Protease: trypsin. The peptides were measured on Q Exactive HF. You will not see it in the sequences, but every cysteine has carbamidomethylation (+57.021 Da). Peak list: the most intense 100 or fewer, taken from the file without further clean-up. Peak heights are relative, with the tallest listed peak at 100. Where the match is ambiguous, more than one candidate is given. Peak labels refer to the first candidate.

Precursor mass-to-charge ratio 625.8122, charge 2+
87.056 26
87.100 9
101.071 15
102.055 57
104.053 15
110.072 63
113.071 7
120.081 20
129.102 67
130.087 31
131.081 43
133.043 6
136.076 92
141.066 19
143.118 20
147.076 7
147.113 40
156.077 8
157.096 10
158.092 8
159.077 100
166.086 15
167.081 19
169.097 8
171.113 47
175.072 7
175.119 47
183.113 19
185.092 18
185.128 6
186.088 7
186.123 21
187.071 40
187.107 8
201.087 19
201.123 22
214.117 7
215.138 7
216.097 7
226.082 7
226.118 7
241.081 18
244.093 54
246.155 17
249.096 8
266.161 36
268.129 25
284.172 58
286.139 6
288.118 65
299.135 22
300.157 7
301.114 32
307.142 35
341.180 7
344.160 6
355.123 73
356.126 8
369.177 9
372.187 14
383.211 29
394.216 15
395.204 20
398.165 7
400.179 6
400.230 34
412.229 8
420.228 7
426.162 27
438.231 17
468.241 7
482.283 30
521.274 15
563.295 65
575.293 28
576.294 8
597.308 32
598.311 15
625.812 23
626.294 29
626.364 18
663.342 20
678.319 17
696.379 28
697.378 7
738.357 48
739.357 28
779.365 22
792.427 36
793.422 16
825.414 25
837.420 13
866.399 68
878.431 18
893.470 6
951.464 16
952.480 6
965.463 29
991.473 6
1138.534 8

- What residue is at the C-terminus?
  K (lysine).

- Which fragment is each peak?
  immonium N: 87.056
immonium Q: 101.071
immonium E: 102.055
immonium H: 110.072
y_1-H2O: 129.102
y_1-NH3: 130.087
immonium Y: 136.076
a_2: 143.118
y_1: 147.113
b_2: 171.113
y_2-H2O: 266.161
y_2: 284.172
b_3: 300.157
internal GEN: 301.114
y_3-H2O: 394.216
y_3-NH3: 395.204
y_3: 412.229
y_4: 575.293
y_4 M+1: 576.294
precursor++: 625.812
y_5: 738.357
y_5 M+1: 739.357
y_6: 837.420
y_7: 951.464

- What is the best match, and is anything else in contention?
  IGENVYYQHK (confident, 99%)

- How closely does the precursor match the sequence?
  The computed m/z is 625.8118; the error is therefore +0.6 ppm.